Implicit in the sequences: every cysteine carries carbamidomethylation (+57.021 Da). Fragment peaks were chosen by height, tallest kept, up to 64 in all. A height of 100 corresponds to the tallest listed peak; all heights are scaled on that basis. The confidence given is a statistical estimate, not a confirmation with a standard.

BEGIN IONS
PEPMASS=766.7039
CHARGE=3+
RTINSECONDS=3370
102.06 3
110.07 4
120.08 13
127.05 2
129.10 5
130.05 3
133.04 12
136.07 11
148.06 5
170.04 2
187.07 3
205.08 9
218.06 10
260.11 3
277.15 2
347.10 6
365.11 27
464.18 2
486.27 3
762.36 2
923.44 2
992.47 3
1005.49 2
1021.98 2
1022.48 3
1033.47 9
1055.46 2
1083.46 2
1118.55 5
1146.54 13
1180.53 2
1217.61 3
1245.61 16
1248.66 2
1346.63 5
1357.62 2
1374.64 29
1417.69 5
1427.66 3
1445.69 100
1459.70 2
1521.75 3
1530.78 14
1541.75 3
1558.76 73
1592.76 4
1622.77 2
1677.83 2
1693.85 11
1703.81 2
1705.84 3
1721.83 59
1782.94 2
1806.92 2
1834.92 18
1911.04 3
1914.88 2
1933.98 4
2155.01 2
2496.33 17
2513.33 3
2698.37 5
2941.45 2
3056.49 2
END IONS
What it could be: {"VNQHLCGSHLVEALYLVCGE": "high"}
Calculated mass: 2297.0933 Da
Error: -1.5 ppm
Intensity explained: 66%
Cleavages seen: 10 of 19
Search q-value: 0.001
Observed mass: 2297.090 Da
Residues whose order the peaks leave open: V1-H9, L14-Y15
Peak annotations: [(102.06, "imm(E)"), (110.07, "imm(H)"), (130.05, "y1-H2O"), (133.04, "imm(C(cam))"), (136.07, "imm(Y)"), (148.06, "y1"), (187.07, "y2-H2O"), (205.08, "y2"), (218.06, "int(CG)"), (260.11, "int(VC)"), (277.15, "int(LY)"), (347.10, "y3-H2O"), (365.11, "y3"), (464.18, "y4"), (1033.47, "b9"), (1118.55, "a10"), (1146.54, "b10"), (1217.61, "a11"), (1245.61, "b11"), (1357.62, "b12-NH3"), (1374.64, "b12"), (1417.69, "a13"), (1445.69, "b13"), (1541.75, "b14-NH3"), (1693.85, "a15"), (1703.81, "b15-H2O"), (1721.83, "b15"), (1806.92, "a16"), (1834.92, "b16"), (1933.98, "b17")]

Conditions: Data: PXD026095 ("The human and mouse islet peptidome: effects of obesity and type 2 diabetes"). The study's record names Homo sapiens and Mus musculus. Sample preparation did not include digestion with a protease. Source instrument: Q Exactive.